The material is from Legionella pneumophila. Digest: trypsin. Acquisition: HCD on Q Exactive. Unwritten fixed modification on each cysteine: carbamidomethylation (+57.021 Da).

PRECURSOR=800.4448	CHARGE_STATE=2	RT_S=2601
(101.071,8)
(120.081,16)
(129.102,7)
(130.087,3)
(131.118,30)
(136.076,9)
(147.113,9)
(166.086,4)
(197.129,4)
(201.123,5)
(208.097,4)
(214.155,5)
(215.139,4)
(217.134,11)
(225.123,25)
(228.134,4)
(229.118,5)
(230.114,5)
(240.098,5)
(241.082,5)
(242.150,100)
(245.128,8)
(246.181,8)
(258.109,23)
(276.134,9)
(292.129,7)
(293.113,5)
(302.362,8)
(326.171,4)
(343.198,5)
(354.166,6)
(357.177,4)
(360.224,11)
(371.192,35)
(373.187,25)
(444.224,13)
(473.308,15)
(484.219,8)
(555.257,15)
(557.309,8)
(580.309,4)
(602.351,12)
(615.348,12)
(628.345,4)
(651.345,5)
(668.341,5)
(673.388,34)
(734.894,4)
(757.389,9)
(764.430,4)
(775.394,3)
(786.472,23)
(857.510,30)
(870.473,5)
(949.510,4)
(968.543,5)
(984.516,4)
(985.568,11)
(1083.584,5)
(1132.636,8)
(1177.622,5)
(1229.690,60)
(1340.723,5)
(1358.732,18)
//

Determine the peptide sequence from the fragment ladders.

The precursor m/z of 800.4448 at charge 2+ translates to a neutral mass of 1598.875 Da.

With water plus a proton (19.018) as the starting point, the y ladder from the C-terminus reads:
y1 147.113: +128.095 = K
y2 246.181: +99.068 = V
y3 360.224: +114.043 = N
y4 473.308: +113.084 = L/I
y5 602.351: +129.043 = E
y6 673.388: +71.037 = A
y7 786.472: +113.084 = L/I
y8 857.510: +71.038 = A
y9 985.568: +128.058 = Q
y10 1132.636: +147.068 = F
y11 1229.690: +97.054 = P
y12 1358.732: +129.042 = E
Last y ion to MH+: 241.15 = possibly L/I + Q

b-ion ladder, read starting at the N-terminus, from a single proton (1.007):
b2 242.150: +241.143 = possibly L/I + Q
b3 371.192: +129.042 = E

Sequence with mass gaps: [241.143]EPFQALAELNVK. Each L may be isoleucine.

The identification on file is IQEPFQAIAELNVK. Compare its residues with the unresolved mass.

241.143 Da is IQ, whose residues add up to 241.143.
Calculated mass 1598.867 Da; observed 1598.875 Da.

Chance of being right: 0.99
Explained peaks:
101.071	Imm-Q
120.081	Imm-F
129.102	y1-H2O
130.087	y1-NH3
147.113	y1
214.155	a2
217.134	internal PF-CO
225.123	b2-NH3
228.134	internal LN
230.114	internal QE-CO
240.098	internal QE-H2O
242.150	b2
245.128	internal PF
246.181	y2
258.109	internal QE
276.134	internal FQ
343.198	a3
354.166	b3-NH3
357.177	internal ELN
360.224	y3
371.192	b3
373.187	internal PFQ
444.224	internal PFQA
473.308	y4
557.309	internal PFQAI
602.351	y5
615.348	y11 2+
628.345	internal PFQAIA
673.388	y6
734.894	y13-H2O 2+
786.472	y7
857.510	y8
968.543	y9-NH3
985.568	y9
1132.636	y10
1229.690	y11
1340.723	y12-H2O
1358.732	y12